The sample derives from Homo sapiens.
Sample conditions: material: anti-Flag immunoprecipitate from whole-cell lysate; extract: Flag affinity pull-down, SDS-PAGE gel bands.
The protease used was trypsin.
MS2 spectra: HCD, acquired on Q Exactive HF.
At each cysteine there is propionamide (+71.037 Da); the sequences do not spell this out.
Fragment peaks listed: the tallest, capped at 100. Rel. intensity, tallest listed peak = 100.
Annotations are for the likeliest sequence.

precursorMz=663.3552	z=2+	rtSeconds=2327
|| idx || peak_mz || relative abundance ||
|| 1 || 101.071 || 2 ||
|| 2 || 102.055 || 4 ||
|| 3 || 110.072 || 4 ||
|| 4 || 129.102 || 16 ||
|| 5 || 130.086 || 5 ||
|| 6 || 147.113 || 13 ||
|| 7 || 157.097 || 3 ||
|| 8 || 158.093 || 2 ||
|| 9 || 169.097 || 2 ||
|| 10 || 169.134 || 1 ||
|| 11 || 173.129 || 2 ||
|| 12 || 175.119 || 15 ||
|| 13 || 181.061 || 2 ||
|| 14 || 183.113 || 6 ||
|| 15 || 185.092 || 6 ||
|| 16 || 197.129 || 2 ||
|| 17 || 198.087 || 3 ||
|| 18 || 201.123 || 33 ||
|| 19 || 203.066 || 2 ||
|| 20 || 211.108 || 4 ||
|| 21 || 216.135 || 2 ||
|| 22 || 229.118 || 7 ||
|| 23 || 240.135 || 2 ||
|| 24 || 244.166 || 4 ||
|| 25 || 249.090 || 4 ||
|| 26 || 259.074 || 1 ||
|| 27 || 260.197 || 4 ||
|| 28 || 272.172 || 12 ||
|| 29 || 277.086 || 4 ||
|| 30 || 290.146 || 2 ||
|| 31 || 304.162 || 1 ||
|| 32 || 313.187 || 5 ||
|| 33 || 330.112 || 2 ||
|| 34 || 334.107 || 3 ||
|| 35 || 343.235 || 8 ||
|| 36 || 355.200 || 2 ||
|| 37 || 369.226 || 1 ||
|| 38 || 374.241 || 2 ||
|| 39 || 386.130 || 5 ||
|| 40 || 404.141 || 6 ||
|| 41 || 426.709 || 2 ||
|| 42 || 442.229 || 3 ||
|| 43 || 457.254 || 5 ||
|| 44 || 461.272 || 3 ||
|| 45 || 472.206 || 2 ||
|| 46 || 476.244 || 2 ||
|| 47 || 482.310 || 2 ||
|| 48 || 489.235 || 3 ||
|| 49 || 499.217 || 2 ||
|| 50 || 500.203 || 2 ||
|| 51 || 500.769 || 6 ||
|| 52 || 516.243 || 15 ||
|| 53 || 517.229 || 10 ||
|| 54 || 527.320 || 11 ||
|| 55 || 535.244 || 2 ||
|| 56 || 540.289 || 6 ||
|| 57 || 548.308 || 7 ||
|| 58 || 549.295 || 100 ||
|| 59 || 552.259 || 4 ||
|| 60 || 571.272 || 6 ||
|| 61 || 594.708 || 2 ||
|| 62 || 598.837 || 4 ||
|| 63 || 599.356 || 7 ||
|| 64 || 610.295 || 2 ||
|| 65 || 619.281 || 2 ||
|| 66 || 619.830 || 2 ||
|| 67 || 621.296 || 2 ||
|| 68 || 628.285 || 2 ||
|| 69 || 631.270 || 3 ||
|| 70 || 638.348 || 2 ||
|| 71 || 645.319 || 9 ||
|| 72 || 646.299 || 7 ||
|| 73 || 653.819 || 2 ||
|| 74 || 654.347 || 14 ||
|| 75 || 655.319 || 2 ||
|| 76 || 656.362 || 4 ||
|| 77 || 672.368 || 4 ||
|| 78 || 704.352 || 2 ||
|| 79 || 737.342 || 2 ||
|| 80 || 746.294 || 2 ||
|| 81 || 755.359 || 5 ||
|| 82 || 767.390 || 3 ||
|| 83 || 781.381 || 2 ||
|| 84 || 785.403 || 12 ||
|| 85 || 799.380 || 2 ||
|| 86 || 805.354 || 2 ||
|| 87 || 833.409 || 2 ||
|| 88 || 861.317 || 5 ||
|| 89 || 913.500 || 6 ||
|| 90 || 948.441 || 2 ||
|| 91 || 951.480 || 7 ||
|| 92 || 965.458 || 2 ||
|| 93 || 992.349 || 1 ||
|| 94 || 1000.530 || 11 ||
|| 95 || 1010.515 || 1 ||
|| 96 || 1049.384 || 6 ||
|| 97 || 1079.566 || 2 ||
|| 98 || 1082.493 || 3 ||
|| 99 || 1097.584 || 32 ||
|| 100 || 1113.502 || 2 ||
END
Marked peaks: 147.113 is y1 +K, 343.235 is y3 +PV, 527.320 is y5 +PS, 656.362 is y6 +E, 785.403 is y7 +E, 913.500 is y8 +K, 457.254 is y8²⁺, 1000.530 is y9 +S, 500.769 is y9²⁺, 1097.584 is y10 +P, 549.295 is y10²⁺, 229.118 is b2 +EV, 799.380 is b7, 129.102 is y1-H2O, 130.086 is y1-NH3, 638.348 is y6-H2O, 767.390 is y7-H2O, 1079.566 is y10-H2O, 540.289 is y10-H2O²⁺, 211.108 is b2-H2O, 965.458 is b9-H2O, 102.055 is a1, 201.123 is a2, 654.347 is precursor-H2O²⁺, 157.097 is internal PS-CO, 169.134 is internal VP-CO, 185.092 is internal PS, 197.129 is internal VP, 216.135 is internal SK, 313.187 is internal PSK, 442.229 is internal PSKE, 571.272 is internal PSKEE
Hits:
* EVPSKEEPSPVK - 0.99
Mods: none; Precursor mass error: +6.3 ppm; Matched intensity: 58%; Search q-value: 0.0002; From protein: Microtubule-associated protein 1B (MAP1B, P46821); Position in protein: 606-617; Taxon: Homo sapiens; Observed mass: 1324.696 Da; Residues whose order the peaks leave open: E1-V2, P8-S9, P10-V11